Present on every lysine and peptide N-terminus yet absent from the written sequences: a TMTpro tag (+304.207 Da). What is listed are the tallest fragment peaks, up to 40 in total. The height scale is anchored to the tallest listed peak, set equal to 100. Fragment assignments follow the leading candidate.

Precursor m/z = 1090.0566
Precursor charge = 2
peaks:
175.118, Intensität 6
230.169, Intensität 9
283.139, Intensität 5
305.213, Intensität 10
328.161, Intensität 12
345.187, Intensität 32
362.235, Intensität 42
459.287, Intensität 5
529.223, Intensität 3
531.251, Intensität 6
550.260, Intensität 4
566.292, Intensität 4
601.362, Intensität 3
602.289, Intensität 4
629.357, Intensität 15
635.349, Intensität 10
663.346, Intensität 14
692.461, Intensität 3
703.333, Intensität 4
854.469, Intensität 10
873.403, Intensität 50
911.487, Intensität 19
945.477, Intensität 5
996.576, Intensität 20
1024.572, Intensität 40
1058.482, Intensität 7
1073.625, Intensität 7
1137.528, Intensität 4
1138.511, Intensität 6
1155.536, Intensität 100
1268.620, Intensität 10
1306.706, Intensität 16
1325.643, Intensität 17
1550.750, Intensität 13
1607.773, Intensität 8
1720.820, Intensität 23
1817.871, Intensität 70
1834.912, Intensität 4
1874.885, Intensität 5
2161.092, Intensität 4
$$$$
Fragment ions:
m/z 175.118: y1
m/z 345.187: y3
m/z 531.251: y5
m/z 602.289: y6
m/z 703.333: y7
m/z 873.403: y9
m/z 1058.482: y11
m/z 1155.536: y12
m/z 1268.620: y13
m/z 1325.643: y14
m/z 1550.750: y16
m/z 1607.773: y17
m/z 1720.820: y18
m/z 1817.871: y19
m/z 362.235: b1
m/z 459.287: b2
m/z 629.357: b4
m/z 854.469: b6
m/z 911.487: b7
m/z 1024.572: b8
m/z 1306.706: b11
m/z 1834.912: b17
m/z 328.161: y3-NH3
m/z 1137.528: y12-H2O
m/z 1138.511: y12-NH3
m/z 601.362: a4
m/z 996.576: a8
m/z 283.139: internal-GPQ
m/z 529.223: internal-P[Oxidation]GTAGE
m/z 550.260: internal-PP[Oxidation]GPQG
m/z 566.292: internal-P[Oxidation]GPQGL
m/z 305.213: intact tag
Candidate: GPP[Oxidation]GPQGLPGQP[Oxidation]GTAGEP[Oxidation]GR, 75%

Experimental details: Taxonomy: Mus musculus. Experimental condition: strain: C57BL/6J; genotype: wild type; mixed in run: ages 6, 15, 24 and 30 months. The proteins were cleaved with trypsin. These spectra were measured on Orbitrap Fusion Lumos.